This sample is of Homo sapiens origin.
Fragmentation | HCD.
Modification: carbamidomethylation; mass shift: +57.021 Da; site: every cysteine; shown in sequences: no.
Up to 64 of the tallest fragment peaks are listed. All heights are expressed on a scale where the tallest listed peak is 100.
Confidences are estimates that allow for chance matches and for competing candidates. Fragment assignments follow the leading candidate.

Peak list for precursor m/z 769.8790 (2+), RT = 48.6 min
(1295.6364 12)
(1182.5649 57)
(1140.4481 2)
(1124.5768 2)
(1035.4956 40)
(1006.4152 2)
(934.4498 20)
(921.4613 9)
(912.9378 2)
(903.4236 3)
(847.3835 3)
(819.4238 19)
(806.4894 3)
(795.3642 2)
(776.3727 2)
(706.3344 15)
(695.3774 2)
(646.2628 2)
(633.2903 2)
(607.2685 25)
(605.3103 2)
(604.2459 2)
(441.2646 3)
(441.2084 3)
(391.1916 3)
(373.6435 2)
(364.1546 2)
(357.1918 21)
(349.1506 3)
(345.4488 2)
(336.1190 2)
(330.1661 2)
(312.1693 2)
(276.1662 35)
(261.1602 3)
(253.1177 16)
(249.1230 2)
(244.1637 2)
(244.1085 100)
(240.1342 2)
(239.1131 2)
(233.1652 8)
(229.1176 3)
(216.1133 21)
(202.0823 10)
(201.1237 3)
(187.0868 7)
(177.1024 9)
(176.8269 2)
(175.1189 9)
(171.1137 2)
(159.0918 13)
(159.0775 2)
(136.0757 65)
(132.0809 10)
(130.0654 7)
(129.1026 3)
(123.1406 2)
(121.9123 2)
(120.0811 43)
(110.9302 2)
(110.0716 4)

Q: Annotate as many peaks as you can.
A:
y1 +R: 175.1189
y2 +T: 276.1662
y3 +D: 391.1916
y5 +SE: 607.2685
y6 +V: 706.3344
y7 +L: 819.4238
y8 +D: 934.4498
y9 +T: 1035.4956
y10 +F: 1182.5649
y11 +I: 1295.6364
b2 +GW: 244.1085
b3 +I: 357.1918
b5 +FT: 605.3103
a2: 216.1133
int DL-CO: 201.1237
int DL: 229.1176
int IF-CO: 233.1652
int FT: 249.1230
int IF: 261.1602
int TDL: 330.1661
Imm-F: 120.0811
Imm-W: 159.0918

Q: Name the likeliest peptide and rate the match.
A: GWIFTDLVSEDTR, 99%

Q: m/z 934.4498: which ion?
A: m/z 934.4498: y8, the last 8 residues (DLVSEDTR), charge 1+.

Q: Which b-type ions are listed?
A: b2, b3 and b5.